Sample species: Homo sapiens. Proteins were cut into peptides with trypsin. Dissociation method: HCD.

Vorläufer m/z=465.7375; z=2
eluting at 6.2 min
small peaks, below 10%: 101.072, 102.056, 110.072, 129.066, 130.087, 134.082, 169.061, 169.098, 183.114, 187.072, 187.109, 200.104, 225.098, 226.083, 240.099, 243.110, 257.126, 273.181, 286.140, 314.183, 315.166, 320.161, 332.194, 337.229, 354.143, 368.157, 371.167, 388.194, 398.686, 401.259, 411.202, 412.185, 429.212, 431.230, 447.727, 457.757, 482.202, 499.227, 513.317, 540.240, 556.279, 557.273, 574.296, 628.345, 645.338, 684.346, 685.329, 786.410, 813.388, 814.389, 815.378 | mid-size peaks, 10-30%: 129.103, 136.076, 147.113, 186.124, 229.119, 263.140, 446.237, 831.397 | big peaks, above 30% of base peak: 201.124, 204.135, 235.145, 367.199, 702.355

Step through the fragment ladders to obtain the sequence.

The uncharged mass of the precursor at m/z 465.7375 (2+) is 929.460 Da.

y ladder from the C-terminus, baseline water + proton = 19.018:
y1 147.113: +128.095 = K
y2 204.135: +57.022 = G
y3 332.194: +128.059 = Q
y4 446.237: +114.043 = N
y5 574.296: +128.059 = Q
y6 645.338: +71.042 = A
y7 702.355: +57.017 = G
y8 831.397: +129.042 = E
Between the last y ion and the whole peptide (MH+): 99.07 = V

b fragments, read from the N-terminus, starting with one proton (1.007):
b2 229.119: +228.112 = possibly D + L/I, or E + V, or M + P (order not shown)
b3 286.140: +57.021 = G

The spectrum matches VEGAQNQGK, whose calculated mass is 929.457 Da.

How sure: very high
Peak labels: y1 (147.113), y2 (204.135), y3 (332.194), y4 (446.237), y5 (574.296), y6 (645.338), y7 (702.355), y8 (831.397), b2 (229.119), b3 (286.140), y1-H2O (129.103), y1-NH3 (130.087), y2-H2O (186.124), y2-NH3 (187.109), y3-H2O (314.183), y3-NH3 (315.166), y4-NH3 (429.212), y5-NH3 (557.273), y7-NH3 (685.329), y8-H2O (813.388), a2 (201.124), internal GA (129.066), internal EG-H2O (169.061), internal EG (187.072), internal AQ (200.104), internal QN (243.110), internal GAQ (257.126), internal QNQ (371.167), imm Q (101.072), imm E (102.056)